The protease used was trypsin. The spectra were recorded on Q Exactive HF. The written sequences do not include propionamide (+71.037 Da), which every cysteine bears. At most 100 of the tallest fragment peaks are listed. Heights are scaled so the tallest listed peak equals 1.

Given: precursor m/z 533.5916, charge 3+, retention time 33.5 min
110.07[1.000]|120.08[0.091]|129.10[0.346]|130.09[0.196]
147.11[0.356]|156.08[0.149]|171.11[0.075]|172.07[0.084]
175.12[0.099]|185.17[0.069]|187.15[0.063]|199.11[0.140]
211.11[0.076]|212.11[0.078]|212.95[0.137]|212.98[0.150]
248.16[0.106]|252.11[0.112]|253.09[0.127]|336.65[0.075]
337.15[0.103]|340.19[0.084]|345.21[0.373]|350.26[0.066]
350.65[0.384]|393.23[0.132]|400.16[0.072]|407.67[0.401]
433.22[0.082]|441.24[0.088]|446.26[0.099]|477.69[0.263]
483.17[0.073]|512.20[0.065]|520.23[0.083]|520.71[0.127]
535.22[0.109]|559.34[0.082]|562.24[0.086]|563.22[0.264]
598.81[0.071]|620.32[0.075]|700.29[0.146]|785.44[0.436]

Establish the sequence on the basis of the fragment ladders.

The precursor is at m/z 533.5916, its charge is 3+, and its neutral mass is 1597.753 Da.

From the C-terminus, the y series, with water plus one proton (19.018) as its origin:
y1 147.11: +128.09 = K
y2 248.16: +101.05 = T
y3 345.21: +97.05 = P
y4 446.26: +101.05 = T
y5 559.34: +113.08 = L/I
y7 785.44: +226.10 = a gap (could be E + P, in either order)
What remains between the final y ion and the whole peptide (MH+)? 813.32 = a gap, left open

b ladder as read from the N-terminus, with a proton (1.007) as the base:
b2 253.09: +252.08 = a gap (could be D + H, in either order)
b3 400.16: +147.07 = F
b4 563.22: +163.06 = Y
b5 700.29: +137.07 = H

The complement of y 785.44 lies 114.04 from b 700.29: N

Together the steps give <252.08>FYHN<226.10>LTPTK, with each open stretch written as its mass. Read L as L or I.

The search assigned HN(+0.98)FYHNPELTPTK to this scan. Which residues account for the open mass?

HN(+0.98) accounts for the 252.08 gap (calc. 252.086).
PE accounts for the 226.10 gap (calc. 226.095).
The whole peptide comes to 1597.753 Da, against 1597.753 measured.

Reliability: 98%
Peak identities:
110.07	immonium H
120.08	immonium F
129.10	y1-H2O
130.09	y1-NH3
147.11	y1
171.11	TP-CO internal
199.11	TP internal
248.16	y2
252.11	HN internal
253.09	b2
340.19	PEL internal
345.21	y3
350.65	b5^2+
393.23	y7^2+
400.16	b3
407.67	b6^2+
441.24	y8-H2O^2+
446.26	y4
512.20	b8-NH3^2+
520.71	b8^2+
559.34	y5
562.24	FYHN internal
563.22	b4
700.29	b5
785.44	y7